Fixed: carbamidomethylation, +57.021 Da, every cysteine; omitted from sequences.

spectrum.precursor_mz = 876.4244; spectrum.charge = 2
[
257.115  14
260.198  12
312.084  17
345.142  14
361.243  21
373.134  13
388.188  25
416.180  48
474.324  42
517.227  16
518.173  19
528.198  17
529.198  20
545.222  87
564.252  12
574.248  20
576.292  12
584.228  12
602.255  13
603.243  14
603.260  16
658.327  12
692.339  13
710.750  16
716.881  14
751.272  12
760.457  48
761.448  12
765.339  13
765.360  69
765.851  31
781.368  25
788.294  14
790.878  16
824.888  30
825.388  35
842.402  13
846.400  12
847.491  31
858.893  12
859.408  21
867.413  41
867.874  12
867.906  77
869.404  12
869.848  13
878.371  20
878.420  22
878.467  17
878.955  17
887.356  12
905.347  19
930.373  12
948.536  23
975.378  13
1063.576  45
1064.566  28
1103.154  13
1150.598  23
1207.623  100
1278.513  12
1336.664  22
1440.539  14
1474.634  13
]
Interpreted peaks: none made
ID: unknown
Neutral mass: 1750.834 Da

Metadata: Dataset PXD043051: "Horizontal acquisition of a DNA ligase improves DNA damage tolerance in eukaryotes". Sample origin: Adineta vaga. Conditions of this sample: material: whole animal soluble protein extract. Digested with trypsin. Recorded on timsTOF Pro.